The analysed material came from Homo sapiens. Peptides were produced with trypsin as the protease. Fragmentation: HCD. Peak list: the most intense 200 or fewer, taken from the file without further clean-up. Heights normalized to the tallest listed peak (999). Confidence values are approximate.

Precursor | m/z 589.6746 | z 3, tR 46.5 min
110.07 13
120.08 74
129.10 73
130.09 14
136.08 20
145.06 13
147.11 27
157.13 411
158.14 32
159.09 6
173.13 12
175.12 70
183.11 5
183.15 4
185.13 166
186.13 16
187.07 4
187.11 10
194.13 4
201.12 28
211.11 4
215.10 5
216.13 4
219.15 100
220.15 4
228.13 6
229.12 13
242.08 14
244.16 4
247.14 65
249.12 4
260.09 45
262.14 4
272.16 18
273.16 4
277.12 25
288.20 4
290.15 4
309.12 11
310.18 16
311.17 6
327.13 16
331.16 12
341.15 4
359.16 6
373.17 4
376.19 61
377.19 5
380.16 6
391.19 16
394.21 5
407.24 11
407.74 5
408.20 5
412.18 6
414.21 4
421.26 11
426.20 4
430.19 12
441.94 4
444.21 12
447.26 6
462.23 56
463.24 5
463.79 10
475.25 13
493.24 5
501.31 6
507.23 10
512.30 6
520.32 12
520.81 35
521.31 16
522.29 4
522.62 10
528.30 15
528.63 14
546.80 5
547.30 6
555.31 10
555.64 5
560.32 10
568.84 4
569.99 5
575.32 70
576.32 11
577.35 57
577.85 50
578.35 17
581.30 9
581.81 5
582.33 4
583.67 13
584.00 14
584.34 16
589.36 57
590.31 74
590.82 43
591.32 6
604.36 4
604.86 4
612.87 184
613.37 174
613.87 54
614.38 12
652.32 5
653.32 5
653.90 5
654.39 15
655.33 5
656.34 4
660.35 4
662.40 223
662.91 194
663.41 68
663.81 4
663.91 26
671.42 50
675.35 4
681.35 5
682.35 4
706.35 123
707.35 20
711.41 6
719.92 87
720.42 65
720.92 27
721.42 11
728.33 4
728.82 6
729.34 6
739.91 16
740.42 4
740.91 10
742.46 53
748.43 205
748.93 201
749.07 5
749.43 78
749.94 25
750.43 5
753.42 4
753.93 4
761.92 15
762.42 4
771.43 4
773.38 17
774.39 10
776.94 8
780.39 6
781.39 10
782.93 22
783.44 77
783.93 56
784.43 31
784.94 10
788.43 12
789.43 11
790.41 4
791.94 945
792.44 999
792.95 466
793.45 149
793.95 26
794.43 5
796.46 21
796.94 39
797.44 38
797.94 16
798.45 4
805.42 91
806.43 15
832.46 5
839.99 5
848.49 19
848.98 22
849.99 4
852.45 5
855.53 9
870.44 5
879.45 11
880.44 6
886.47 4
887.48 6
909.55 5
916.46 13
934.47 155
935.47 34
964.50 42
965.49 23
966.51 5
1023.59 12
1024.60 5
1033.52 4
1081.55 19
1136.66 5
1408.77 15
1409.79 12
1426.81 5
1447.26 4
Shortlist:
- ALSGDVALNIHRVFVR, 0.99
Formula: C79H131N25O21
Calculated mass: 1765.9951 Da
Peak identities:
110.07 → H immonium
120.08 → F immonium
145.06 → internal SG
157.13 → a_2
158.14 → a_2 isotope
173.13 → internal LS-CO
175.12 → y_1
183.11 → internal LS-H2O
185.13 → b_2
186.13 → b_2 isotope
187.11 → internal DV-CO
201.12 → internal LS
215.10 → internal DV
219.15 → internal VF-CO
220.15 → internal VF-CO isotope
228.13 → internal LN
242.08 → internal SGD-H2O
244.16 → a_3
247.14 → internal VF
260.09 → internal SGD
272.16 → b_3
273.16 → b_3 isotope
311.17 → b_4-H2O
359.16 → internal SGDV
373.17 → internal LSGD
407.24 → y_6 2+
407.74 → y_6 2+ isotope
421.26 → y_3
426.20 → b_5-H2O
444.21 → b_5
463.79 → y_7 2+
512.30 → y_8-NH3 2+
520.32 → y_4
520.81 → y_8 2+
521.31 → y_8 2+ isotope
528.30 → y_14 3+
528.63 → y_14 3+ isotope
568.84 → y_9-NH3 2+
577.35 → y_9 2+
577.85 → y_9 2+ isotope
578.35 → y_9 2+ 2nd isotope
583.67 → precursor-H2O 3+
584.00 → precursor-H2O 3+ isotope
584.34 → precursor-H2O 3+ 2nd isotope
604.36 → y_10-NH3 2+
604.86 → y_10-NH3 2+ isotope
612.87 → y_10 2+
613.37 → y_10 2+ isotope
613.87 → y_10 2+ 2nd isotope
614.38 → y_10 2+ 3rd isotope
653.90 → y_11-NH3 2+
662.40 → y_11 2+
662.91 → y_11 2+ isotope
663.41 → y_11 2+ 2nd isotope
663.91 → y_11 2+ 3rd isotope
711.41 → y_12-NH3 2+
719.92 → y_12 2+
720.42 → y_12 2+ isotope
720.92 → y_12 2+ 2nd isotope
721.42 → y_12 2+ 3rd isotope
739.91 → y_13-NH3 2+
748.43 → y_13 2+
748.93 → y_13 2+ isotope
749.43 → y_13 2+ 2nd isotope
749.94 → y_13 2+ 3rd isotope
782.93 → y_14-H2O 2+
783.44 → y_14-NH3 2+
783.93 → y_14-NH3 2+ isotope
784.43 → y_14-NH3 2+ 2nd isotope
784.94 → y_14-NH3 2+ 3rd isotope
788.43 → b_15-NH3 2+
791.94 → y_14 2+
792.44 → y_14 2+ isotope
792.95 → y_14 2+ 2nd isotope
793.45 → y_14 2+ 3rd isotope
796.46 → y_6-NH3
848.49 → y_15 2+
909.55 → y_7-NH3
1023.59 → y_8-NH3
1024.60 → y_8-NH3 isotope
1136.66 → y_9-NH3